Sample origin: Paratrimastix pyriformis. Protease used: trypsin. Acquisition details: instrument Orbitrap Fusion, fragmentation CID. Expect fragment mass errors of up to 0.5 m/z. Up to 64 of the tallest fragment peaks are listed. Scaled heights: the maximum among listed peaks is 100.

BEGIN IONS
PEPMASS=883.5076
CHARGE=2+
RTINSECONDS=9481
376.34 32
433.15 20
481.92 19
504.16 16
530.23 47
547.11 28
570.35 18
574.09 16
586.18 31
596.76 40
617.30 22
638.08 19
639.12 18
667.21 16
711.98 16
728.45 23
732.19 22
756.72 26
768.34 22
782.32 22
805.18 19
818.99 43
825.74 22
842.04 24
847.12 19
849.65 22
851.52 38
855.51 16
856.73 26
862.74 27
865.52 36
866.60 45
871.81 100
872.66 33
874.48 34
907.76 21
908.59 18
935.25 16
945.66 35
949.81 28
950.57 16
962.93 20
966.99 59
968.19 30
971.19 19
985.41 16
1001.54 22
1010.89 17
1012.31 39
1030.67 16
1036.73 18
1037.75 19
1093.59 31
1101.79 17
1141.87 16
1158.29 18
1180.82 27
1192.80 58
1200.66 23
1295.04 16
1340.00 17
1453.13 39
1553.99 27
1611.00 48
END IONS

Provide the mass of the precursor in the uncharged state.
Taking the proton mass 1.00728 off the m/z and then multiplying by 2 gives 1765.001 Da.

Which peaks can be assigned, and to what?
b3 at 586.18 | b5 at 782.32 | a6 at 855.51 | b6-H2O at 865.52 | b6-NH3 at 866.60 | prec-H2O²⁺ at 874.48 | b8 at 1093.59 | y11 at 1180.82 | b9 at 1192.80 | b10 at 1340.00 | b11 at 1453.13 | b12 at 1553.99 | b13 at 1611.00

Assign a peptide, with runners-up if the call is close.
[TMT6plex]-DQLPVTPLVFLTGH, probability 0.98

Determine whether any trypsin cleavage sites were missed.
No, none.

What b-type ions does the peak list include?
b3, b5, b8, b9, b10, b11, b12 and b13.